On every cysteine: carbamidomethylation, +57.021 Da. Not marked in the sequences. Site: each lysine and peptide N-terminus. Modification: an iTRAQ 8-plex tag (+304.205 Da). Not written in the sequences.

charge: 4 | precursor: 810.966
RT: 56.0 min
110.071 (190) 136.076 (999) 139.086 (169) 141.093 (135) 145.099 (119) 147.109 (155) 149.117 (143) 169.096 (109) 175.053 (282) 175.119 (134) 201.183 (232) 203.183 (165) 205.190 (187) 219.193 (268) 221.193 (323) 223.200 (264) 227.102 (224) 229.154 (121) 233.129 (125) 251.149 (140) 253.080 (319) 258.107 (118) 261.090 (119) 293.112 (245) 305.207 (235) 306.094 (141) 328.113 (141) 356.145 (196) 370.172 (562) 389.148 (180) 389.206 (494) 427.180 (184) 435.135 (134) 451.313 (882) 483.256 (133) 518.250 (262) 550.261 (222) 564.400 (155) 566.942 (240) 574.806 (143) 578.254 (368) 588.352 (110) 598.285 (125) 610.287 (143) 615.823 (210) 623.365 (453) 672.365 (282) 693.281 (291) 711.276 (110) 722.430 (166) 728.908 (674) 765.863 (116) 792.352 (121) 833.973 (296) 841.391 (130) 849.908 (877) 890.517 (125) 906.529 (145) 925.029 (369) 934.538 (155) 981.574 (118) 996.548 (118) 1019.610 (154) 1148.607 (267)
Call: GSAAELYPHLLPIISIIPEEAVGDK
Certainty: probable
Modified residues: only the fixed ones | Chemical formula: C135[13C]14H242N34[15N]2O43 | Share of listed intensity explained: 36% | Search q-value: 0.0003 | Protein: E3 ubiquitin-protein ligase listerin (C7M84_010615, A0A423T3L5) | Species: Penaeus vannamei | Order not fixed by the main ion series: G1-H9, P12-I13, S15-I17, P18-A21, G23-D24
Labelled peaks: 110.071 is Imm-H; 136.076 is Imm-Y; 356.145 is int. PEE; 427.180 is int. PEEA; 451.313 is y1; 574.806 is y8++; 615.823 is b9++; 623.365 is y3; 672.365 is b10++; 722.430 is y4; 728.908 is b11++; 833.973 is b13++; 890.517 is b14++; 925.029 is b15-H2O++; 981.574 is b16-H2O++; 1148.607 is y8

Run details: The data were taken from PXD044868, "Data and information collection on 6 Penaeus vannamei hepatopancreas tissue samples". The sample was sourced from Penaeus vannamei. Conditions of this sample: material: hepatopancreas; treatment: white spot syndrome virus infection; time: 12 h post infection. Protein cleavage by trypsin. Spectra were acquired on Q Exactive HF.